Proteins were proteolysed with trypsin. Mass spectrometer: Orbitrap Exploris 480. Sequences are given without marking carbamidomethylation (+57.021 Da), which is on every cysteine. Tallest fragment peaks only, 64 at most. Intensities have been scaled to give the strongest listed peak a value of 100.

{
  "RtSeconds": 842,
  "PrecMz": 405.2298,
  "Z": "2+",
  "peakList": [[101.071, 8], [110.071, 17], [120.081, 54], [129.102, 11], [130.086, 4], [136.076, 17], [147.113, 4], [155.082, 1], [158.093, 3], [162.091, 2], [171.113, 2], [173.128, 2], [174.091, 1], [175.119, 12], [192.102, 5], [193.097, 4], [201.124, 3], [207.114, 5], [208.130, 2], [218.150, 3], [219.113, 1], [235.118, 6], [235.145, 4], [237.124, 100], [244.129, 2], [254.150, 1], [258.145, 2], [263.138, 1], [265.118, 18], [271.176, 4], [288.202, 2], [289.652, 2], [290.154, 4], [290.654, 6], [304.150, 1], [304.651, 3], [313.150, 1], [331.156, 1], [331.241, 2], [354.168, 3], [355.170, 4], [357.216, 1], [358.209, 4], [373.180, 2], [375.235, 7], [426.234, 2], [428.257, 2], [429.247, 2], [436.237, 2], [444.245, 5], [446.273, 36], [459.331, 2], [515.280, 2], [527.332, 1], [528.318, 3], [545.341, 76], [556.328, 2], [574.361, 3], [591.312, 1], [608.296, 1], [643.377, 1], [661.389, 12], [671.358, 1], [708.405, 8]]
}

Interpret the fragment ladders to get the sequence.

The neutral mass is 808.445 Da for the 2+ precursor at m/z 405.2298.

y-ion series, C-terminus onward, starting at 19.018 (water plus a proton):
y1 175.119: +156.101 = R
y2 288.202: +113.083 = L/I
y3 375.235: +87.033 = S
y4 446.273: +71.038 = A
y5 545.341: +99.068 = V
y6 708.405: +163.064 = Y
Subtracting the last y ion from MH+: 101.05 = T

For the matched peptide, TYVASLR, the calculated mass is 808.444 Da. Caveat: nothing in these steps tells L from I.

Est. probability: 99%
Fragment annotation:
a2+: 237.124
y5+: 545.341
y4+: 446.273
b2+: 265.118
imm(Y): 136.076
y1+: 175.119
y6+: 708.405
y3+: 375.235
y3-NH3+: 358.209
YV-CO internal: 235.145
y2-NH3+: 271.176
y1-NH3+: 158.093
SL internal: 201.124
y5-NH3+: 528.318
y4-NH3+: 429.247
VAS internal: 258.145
VA internal: 171.113
SL-CO internal: 173.128
y2+: 288.202
y5-H2O+: 527.332
YV internal: 263.138